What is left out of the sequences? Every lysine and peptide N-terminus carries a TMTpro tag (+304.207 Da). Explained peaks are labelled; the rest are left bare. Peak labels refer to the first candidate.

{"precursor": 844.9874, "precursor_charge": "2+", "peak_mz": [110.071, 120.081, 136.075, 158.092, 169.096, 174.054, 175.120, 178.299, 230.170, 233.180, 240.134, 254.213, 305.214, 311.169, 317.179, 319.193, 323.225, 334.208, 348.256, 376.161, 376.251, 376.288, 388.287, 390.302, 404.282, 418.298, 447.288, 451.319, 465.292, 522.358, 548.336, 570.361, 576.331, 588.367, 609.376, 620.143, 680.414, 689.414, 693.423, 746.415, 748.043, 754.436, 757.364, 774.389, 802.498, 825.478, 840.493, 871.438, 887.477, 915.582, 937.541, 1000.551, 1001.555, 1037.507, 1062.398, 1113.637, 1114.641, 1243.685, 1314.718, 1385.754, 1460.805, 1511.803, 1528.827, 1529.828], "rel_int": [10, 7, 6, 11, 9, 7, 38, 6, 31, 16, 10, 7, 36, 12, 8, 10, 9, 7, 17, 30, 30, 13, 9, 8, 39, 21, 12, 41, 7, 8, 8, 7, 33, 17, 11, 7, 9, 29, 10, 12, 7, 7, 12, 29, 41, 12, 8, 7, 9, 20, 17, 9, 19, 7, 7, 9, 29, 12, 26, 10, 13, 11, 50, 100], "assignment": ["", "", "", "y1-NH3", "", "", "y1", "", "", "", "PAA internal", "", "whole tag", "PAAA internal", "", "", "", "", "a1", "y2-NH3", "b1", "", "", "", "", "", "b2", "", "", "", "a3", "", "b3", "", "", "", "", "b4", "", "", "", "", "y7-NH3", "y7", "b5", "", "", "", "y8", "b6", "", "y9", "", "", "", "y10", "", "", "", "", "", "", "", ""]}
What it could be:
1) AAELLLPAAAAW(diox)R - 90%
Mods: dioxidation on W12 | Chemical formula: C71[13C]7H126N18[15N]2O21 | Error: +1.2 ppm | Matched intensity: 36% | Cleavages seen: 7 of 12 | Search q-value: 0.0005 | Source protein: Queuosine 5'-phosphate N-glycosylase/hydrolase (QNG1, G3X8U3) | Taxon: Mus musculus

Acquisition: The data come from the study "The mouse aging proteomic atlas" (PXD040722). Sample from Mus musculus. Sample details: strain: C57BL/6J; genotype: wild type; mixed in run: ages 6, 15, 24 and 30 months. Protease used: trypsin. Instrument for these spectra: Orbitrap Fusion Lumos.